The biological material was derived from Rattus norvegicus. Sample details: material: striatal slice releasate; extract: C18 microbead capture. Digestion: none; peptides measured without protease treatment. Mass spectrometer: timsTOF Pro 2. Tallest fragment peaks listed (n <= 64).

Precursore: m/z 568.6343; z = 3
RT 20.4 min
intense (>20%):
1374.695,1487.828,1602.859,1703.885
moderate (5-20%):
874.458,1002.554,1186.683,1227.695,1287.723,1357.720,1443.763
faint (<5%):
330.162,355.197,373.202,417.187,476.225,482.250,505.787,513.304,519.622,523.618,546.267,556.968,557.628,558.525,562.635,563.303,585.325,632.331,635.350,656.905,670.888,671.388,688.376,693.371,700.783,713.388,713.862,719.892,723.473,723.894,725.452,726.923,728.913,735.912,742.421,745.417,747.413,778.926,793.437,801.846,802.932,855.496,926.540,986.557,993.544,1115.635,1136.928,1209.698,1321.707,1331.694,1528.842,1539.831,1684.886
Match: TDISTALKEIRSQLE (prob. 0.99)
Modifications: none; Chemical formula: C72H126N20O27; Calculated monoisotopic mass: 1702.9101 Da; Precursor error: -17.0 ppm; Backbone bonds with an ion: 13 of 14; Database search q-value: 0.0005; Organism: Rattus norvegicus; Residues whose order the peaks leave open: S12-Q13
Assignments: y4 at 476.225, y5 at 632.331, y6 at 745.417, y6(2+) at 373.202, y7 at 874.458, y8 at 1002.554, y9 at 1115.635, y10 at 1186.683, y11 at 1287.723, y13 at 1487.828, y14 at 1602.859, b3 at 330.162, b4 at 417.187, b13 at 1443.763, b14(2+) at 778.926, y10-17(2+) at 585.325, y11-18(2+) at 635.350, y12-17 at 1357.720, y13-17(2+) at 735.912, y14-17(2+) at 793.437, b13-18(2+) at 713.388, b13-17(2+) at 713.862, b14-17 at 1539.831, p-18(3+) at 562.635, p at 1703.885